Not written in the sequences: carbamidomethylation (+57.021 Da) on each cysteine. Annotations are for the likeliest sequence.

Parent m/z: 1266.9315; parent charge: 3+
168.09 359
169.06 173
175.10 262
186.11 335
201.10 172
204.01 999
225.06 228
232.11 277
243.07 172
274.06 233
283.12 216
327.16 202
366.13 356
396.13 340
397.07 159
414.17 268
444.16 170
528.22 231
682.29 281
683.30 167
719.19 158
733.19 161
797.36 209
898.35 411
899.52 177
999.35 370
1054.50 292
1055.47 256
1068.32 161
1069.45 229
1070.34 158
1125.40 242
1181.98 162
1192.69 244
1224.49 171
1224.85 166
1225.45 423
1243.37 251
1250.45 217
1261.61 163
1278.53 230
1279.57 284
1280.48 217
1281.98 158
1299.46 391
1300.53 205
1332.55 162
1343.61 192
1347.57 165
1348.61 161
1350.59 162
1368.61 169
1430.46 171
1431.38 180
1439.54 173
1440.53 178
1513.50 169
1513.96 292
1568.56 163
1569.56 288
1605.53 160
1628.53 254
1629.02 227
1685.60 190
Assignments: 175.10 -> y1 +R, 682.29 -> y6, 797.36 -> y7 +D, 999.35 -> y9 +SD, 1299.46 -> y13, 1430.46 -> y14 +M, 1224.85 -> y25^2, 898.35 -> y27^3 +MI, 1439.54 -> y29^2 +AD, 1513.50 -> y30^2 +F, 232.11 -> b3 +SGS, 1054.50 -> b21^2, 1250.45 -> b25^2, 1279.57 -> b26^2 +G, 1225.45 -> y12-17, 327.16 -> b4-18, 414.17 -> b5-18, 204.01 -> a3, 1300.53 -> y13 iso1
Best candidate: SGSLSLTQFADMISLKNGVGTSSSMGSGVSDDVFSSSR (90%)
PTMs: none
Theoretical neutral mass: 3797.7724 Da
Share of listed intensity explained: 38%
Bonds covered: 13 of 37
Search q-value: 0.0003
Protein: Desmoplakin (DSP, P15924)
Protein's organism: Homo sapiens
Neutral mass: 3797.773 Da
Residues whose order the peaks leave open: S1-S3, L4-Q8, A10-D11, M12-I13, S14-T21, S27-V29, S30-D31, V33-S37

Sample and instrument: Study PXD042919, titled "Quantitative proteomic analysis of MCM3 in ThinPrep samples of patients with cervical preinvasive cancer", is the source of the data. The sample is from Homo sapiens. Conditions of this sample: material: cervical cytology cells (ThinPrep liquid-based sample); method: Orbitrap Fusion Lumos, DDA. The protease used was trypsin. Expect fragment mass errors of up to 0.5 m/z.